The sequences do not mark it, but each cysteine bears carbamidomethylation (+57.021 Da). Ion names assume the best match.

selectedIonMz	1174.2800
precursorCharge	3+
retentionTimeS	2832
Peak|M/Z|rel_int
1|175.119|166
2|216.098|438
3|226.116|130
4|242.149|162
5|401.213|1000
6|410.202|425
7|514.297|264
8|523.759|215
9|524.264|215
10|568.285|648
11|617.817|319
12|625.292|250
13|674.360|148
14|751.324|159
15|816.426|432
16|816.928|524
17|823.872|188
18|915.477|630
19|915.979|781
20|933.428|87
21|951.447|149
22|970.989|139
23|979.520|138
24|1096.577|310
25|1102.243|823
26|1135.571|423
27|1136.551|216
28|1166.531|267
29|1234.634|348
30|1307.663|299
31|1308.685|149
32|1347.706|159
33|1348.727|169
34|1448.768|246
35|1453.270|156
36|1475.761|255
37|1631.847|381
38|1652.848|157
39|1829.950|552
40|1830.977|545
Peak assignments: 175.119 -> y1, 216.098 -> b2, 226.116 -> QP internal, 242.149 -> LQ internal, 401.213 -> y3, 410.202 -> b4, 514.297 -> y4, 625.292 -> b6, 816.426 -> y14++, 816.928 -> y14++ 13C, 915.477 -> y16++, 915.979 -> y16++ 13C, 970.989 -> y17-NH3++, 1102.243 -> y30+++, 1166.531 -> b11, 1307.663 -> y11, 1631.847 -> y14, 1652.848 -> y30++, 1829.950 -> y16
ID: SQPPSQPEDLSLAVLQPTPQVTQEQGHLLPER as its M+1 isotope 90%
Mods: none | Theoretical neutral mass: 3518.8005 Da | Protein match: Pinin (PNN, Q9H307) | Location: 496-527

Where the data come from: The sample under study is from Homo sapiens. Fragmentation technique: HCD.